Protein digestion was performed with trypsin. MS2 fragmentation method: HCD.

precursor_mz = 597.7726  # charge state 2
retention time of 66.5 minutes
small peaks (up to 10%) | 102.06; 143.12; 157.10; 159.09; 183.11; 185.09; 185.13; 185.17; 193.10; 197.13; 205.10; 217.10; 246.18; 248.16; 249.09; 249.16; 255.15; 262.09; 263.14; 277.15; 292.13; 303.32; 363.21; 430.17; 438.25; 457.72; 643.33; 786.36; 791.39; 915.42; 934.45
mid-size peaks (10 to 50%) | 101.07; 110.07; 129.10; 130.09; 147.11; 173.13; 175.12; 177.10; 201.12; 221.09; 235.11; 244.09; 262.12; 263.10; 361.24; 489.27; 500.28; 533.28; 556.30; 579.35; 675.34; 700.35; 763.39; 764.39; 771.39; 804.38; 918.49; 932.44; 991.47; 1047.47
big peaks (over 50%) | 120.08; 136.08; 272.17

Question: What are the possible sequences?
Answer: FDQEWNEVK, probability 0.99

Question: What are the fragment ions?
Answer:
- Imm-Q, 101.07
- Imm-E, 102.06
- Imm-F, 120.08
- y1-H2O, 129.10
- y1-NH3, 130.09
- y1, 147.11
- Imm-W, 159.09
- a2, 235.11
- y2, 246.18
- b2, 263.10
- internal EWN, 430.17
- y7-H2O^2+, 457.72
- y4, 489.27
- y5, 675.34
- y6-H2O, 786.36
- y6, 804.38
- y7-NH3, 915.42
- y7, 932.44
- y8, 1047.47

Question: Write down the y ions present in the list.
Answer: y1, y2, y4, y5, y6, y7 and y8.

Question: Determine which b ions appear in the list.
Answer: b2.

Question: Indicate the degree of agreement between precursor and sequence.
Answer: The calculated m/z equals 597.7749; accordingly, the error equals -3.9 ppm.